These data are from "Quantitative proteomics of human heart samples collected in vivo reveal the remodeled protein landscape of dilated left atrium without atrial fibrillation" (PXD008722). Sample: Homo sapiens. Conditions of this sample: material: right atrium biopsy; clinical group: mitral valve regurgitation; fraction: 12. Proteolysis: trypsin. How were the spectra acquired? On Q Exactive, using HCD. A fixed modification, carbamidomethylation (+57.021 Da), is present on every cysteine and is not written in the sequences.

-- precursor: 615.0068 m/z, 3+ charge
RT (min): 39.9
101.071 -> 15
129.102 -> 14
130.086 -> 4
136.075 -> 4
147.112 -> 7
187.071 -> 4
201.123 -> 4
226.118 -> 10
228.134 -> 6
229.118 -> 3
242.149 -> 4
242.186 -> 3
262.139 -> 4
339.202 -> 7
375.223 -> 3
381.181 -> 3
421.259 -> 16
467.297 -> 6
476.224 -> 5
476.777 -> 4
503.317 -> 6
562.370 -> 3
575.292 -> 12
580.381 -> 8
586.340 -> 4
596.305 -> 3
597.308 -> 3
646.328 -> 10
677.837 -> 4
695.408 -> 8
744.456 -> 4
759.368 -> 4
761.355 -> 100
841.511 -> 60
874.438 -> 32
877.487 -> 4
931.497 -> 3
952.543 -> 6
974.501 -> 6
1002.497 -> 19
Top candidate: RW(+3.99)EVADLQPQLKIDK
Reliability: very likely
Modifications: oxidation to kynurenine on W2 | Monoisotopic mass: 1841.9999 Da | Bonds covered: 11 of 14 | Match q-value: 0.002 | Source protein: Cytochrome b-c1 complex subunit 2, mitochondrial (UQCRC2, P22695) | Organism: Homo sapiens | Precursor neutral mass: 1841.999 Da
Labelled peaks: 101.071 = immonium Q, 129.102 = y1-H2O, 130.086 = y1-NH3, 147.112 = y1, 187.071 = int(AD), 201.123 = int(EV-CO), 226.118 = int(QP), 229.118 = int(EV), 242.149 = int(LQ), 242.186 = int(LK), 262.139 = y2, 339.202 = int(LQP), 375.223 = y3, 381.181 = b6++, 421.259 = y7++, 467.297 = int(PQLK), 476.224 = b3, 476.777 = y8-NH3++, 503.317 = y4, 575.292 = b4, 580.381 = int(PQLKI), 646.328 = b5, 695.408 = int(PQLKID), 744.456 = y6, 761.355 = b6, 841.511 = y7, 874.438 = b7, 952.543 = y8-NH3, 974.501 = a8, 1002.497 = b8